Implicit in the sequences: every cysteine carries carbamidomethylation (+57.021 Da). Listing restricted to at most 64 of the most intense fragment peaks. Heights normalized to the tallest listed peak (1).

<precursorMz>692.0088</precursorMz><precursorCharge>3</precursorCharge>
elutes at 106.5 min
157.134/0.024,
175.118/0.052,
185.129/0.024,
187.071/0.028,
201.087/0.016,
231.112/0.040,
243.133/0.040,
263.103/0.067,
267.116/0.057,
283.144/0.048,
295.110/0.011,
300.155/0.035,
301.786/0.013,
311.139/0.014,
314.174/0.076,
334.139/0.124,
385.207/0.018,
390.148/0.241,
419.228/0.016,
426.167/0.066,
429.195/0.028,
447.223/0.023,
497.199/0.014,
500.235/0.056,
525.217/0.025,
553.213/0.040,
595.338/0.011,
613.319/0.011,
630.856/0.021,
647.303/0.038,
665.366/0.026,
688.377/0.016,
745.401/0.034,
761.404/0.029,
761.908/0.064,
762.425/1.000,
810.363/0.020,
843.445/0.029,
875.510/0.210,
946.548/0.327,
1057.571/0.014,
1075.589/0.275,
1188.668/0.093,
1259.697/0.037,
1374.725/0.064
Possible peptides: {"[-17.0265]-QFMYFDALEALPTNFKR": "99%"}
Modified residues: cyclisation to pyroglutamate on the N-terminus
Elemental formula: C98H140N22O26S
Calculated mass: 2073.0030 Da
Precursor error: +0.8 ppm
Matched intensity: 89%
Source protein: Ubiquitin-activating enzyme E1 1 (SMACR_01774, A0A8S9A3E3)
Residues: 398-414
Residues whose order the peaks leave open: Q1-M3, T13-K16
Fragment annotation:
175.12  y(1)
665.37  y(5)
762.43  y(6)
875.51  y(7)
946.55  y(8)
1075.59  y(9)
1188.67  y(10)
1259.70  y(11)
1374.73  y(12)
761.40  y(13)²⁺
390.15  b(3)
553.21  b(4)
745.40  y(6)-NH3
1057.57  y(9)-H2O
231.11  a(2)
525.22  a(4)
157.13  int. AL-CO
185.13  int. AL
187.07  int. DA
201.09  int. EA
243.13  int. LE
263.10  int. FD
267.12  int. MY-CO
283.14  int. YF-CO
295.11  int. MY
300.16  int. DAL
311.14  int. YF
334.14  int. FDA
385.21  int. ALEA
426.17  int. YFD
429.20  int. DALE
447.22  int. FDAL
497.20  int. YFDA

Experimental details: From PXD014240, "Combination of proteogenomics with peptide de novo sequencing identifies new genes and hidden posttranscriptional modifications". Taxonomy: Sordaria macrospora. Conditions of this sample: strain: R19027 (wild type); genotype: wild type; genome: PRJNA391581; material: mycelium; time: 7 days; medium: BMM liquid medium; method: trypsin digestion, pH 8. Proteins were proteolysed with trypsin.